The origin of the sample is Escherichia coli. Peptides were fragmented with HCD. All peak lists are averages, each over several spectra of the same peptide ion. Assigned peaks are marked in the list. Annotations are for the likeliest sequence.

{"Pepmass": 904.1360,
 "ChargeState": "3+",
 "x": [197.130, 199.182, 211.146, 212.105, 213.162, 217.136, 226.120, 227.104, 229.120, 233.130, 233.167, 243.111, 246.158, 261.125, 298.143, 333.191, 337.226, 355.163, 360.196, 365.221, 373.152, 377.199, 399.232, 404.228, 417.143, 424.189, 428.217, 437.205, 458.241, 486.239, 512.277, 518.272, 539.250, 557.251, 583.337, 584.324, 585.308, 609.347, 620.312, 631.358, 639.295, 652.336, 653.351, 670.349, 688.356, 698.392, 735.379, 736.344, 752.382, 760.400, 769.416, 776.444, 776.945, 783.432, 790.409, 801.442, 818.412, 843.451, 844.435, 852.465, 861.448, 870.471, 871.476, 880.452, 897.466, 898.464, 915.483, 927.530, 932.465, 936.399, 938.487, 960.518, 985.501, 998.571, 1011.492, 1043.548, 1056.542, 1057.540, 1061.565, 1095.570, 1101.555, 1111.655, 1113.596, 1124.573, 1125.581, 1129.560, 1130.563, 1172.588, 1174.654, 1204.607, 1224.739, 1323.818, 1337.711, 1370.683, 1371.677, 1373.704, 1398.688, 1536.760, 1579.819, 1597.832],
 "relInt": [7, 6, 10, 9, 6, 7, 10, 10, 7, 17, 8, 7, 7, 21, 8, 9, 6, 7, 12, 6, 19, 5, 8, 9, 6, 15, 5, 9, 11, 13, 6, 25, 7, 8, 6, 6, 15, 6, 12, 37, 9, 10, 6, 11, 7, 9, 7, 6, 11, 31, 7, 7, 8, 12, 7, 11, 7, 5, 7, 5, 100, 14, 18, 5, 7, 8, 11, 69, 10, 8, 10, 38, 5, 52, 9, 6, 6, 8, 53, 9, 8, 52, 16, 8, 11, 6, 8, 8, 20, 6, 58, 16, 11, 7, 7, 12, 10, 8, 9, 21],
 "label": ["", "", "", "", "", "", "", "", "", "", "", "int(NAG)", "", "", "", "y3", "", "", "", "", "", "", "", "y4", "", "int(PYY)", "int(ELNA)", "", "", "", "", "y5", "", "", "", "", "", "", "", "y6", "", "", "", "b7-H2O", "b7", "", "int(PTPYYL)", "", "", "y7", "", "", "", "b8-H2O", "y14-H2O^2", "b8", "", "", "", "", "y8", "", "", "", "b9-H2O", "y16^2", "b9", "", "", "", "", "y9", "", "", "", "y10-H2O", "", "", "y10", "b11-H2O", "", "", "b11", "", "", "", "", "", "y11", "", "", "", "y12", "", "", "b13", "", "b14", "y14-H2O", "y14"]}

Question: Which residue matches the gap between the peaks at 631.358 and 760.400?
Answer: The step is 129.042; glutamate (E) has residue mass 129.043 and matches it.

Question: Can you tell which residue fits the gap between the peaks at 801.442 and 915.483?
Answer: It works out to 114.041, which fits asparagine (N) (residue mass 114.043).

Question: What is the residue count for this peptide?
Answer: Residue count: 25.

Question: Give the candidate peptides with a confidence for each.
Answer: SAN[Deamidated]SLTLINPTPYYLTVTELNAGTR, confident, 99%

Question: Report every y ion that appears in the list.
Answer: y3, y4, y5, y6, y7, y8, y9, y10, y11, y12, y14 and y16.

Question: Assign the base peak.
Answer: It is y8 at m/z 861.448: the last 8 residues (TELNAGTR), charge 1+.

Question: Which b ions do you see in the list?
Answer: b7, b8, b9, b11, b13 and b14.

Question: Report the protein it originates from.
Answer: Chaperone protein FimC (fimC, P31697), residues 172 to 196.